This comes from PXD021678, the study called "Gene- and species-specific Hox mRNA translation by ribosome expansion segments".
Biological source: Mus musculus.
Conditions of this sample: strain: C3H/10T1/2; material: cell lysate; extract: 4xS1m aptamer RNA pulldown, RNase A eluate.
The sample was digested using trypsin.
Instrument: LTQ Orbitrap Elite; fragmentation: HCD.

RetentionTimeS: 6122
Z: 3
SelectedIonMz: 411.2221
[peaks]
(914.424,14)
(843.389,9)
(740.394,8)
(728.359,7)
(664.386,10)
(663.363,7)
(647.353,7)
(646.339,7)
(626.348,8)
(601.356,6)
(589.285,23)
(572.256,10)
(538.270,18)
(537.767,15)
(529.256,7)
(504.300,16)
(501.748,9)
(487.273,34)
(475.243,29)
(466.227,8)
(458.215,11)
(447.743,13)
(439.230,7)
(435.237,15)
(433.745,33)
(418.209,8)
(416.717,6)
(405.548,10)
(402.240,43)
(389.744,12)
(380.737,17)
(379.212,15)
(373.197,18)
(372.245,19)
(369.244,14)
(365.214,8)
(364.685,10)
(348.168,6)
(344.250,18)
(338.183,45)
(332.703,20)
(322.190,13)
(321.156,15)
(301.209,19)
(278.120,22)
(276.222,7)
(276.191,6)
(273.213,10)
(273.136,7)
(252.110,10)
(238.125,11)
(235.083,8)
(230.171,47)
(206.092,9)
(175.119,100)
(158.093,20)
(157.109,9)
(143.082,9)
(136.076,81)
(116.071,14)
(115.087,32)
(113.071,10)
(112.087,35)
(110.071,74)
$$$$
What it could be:
1) [TMT6plex]-AADRNHYR (confidence 99%)
PTMs: a TMT 6/10/11-plex tag on the N-terminus; Formula: C49[13C]4H83N18[15N]O15; Precursor error: +2.0 ppm; Explained intensity: 65%; Bonds covered: 7 of 7; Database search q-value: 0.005; Protein: Y-box-binding protein 1 (Ybx1, P62960); Residues: 137-144; Taxon: Mus musculus; Measured neutral mass: 1230.644 Da; Peptide ends: one end was not made by the enzyme; Stretches of unproven order: none
Peak annotations: [(175.119, "y1"), (338.183, "y2"), (475.243, "y3"), (238.125, "y3++"), (589.285, "y4"), (373.197, "y5++"), (466.227, "y7++"), (301.209, "b1"), (372.245, "b2"), (487.273, "b3"), (322.190, "b4++"), (379.212, "b5++"), (447.743, "b6++"), (157.109, "y1-H2O"), (158.093, "y1-NH3"), (321.156, "y2-NH3"), (458.215, "y3-NH3"), (572.256, "y4-NH3"), (728.359, "y5-NH3"), (364.685, "y5-NH3++"), (843.389, "y6-NH3"), (914.424, "y7-NH3"), (626.348, "b4-NH3"), (740.394, "b5-NH3"), (439.230, "b6-NH3++"), (273.213, "a1"), (344.250, "a2"), (405.548, "prec-NH3+++"), (252.110, "int. NH"), (110.071, "immonium H"), (112.087, "immonium R-NH3"), (136.076, "immonium Y"), (230.171, "whole tag")]